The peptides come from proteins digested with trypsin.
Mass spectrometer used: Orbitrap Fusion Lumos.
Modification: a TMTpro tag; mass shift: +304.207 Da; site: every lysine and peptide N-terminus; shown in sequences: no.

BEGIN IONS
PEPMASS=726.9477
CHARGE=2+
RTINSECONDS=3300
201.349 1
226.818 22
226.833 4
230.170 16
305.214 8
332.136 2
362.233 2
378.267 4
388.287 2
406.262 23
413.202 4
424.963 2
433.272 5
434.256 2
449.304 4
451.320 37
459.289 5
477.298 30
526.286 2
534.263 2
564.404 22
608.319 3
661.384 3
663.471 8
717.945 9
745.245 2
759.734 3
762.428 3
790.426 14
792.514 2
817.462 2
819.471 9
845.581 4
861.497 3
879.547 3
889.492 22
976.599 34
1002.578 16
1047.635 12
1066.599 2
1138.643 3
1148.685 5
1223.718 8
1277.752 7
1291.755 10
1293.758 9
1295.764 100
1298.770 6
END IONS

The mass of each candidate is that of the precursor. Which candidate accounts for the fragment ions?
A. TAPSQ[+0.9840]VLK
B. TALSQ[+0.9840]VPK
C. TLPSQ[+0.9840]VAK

A, i.e. TAPSQ[+0.9840]VLK. Matched fragment ions of the b and y series: 13 for A, 6 for B and 4 for C.

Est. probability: 99%
Fragment ions: tag ion 305.214, a1 378.267, b1 406.262, int PSQ[+0.9840]V 413.202, a2 449.304, y1 451.320, b2-H2O 459.289, b2 477.298, int PSQ[+0.9840]VL 526.286, y2 564.404, b4 661.384, y3 663.471, prec-H2O++ 717.945, a5 762.428, b5 790.426, y4 792.514, a6 861.497, y5 879.547, b6 889.492, y6 976.599, b7 1002.578, y7 1047.635